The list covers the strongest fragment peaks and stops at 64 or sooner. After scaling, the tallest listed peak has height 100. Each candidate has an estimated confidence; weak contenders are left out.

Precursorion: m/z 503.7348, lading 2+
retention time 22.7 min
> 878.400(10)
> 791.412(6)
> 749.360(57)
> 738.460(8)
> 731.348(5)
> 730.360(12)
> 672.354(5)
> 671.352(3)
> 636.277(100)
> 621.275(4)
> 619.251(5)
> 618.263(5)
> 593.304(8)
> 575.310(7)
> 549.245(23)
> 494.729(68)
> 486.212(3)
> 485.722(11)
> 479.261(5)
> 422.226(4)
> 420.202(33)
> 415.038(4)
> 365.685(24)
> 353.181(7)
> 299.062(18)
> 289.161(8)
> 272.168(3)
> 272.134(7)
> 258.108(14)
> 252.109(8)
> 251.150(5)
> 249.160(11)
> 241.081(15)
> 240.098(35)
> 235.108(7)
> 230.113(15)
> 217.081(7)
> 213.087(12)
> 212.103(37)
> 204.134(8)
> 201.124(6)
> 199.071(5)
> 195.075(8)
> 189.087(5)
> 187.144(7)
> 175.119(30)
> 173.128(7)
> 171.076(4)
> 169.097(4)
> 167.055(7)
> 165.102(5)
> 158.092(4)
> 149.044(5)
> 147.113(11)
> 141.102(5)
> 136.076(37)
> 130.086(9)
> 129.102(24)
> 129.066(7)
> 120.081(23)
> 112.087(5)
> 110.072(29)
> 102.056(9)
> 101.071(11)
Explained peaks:
101.071: a1
102.056: immonium E
112.087: immonium R-17
158.092: y1-17
173.128: int. IS-28
175.119: y1
189.087: int. SE-28
199.071: int. SE-18
201.124: int. IS
217.081: int. SE
230.113: a2
240.098: b2-18
241.081: b2-17
258.108: b2
272.134: y2-17
289.161: y2
353.181: b3-18
420.202: y3
494.729: precursor-18(2+)
549.245: y4
618.263: y5-18
619.251: y5-17
636.277: y5
731.348: y6-18
749.360: y6
878.400: y7
First choice: QEISEMNR, confident, 99%
Molecular formula: C39H67N13O16S
Theoretical neutral mass: 1005.4549 Da
Precursor error: +0.1 ppm
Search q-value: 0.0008
Residues whose order the peaks leave open: none

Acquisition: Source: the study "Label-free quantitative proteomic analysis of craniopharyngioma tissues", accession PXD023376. Sample origin: Homo sapiens. Conditions of this sample: material: tumor tissue; clinical group: adamantinomatous craniopharyngioma. The protease used was trypsin. How were the spectra acquired? On Q Exactive Plus, using HCD.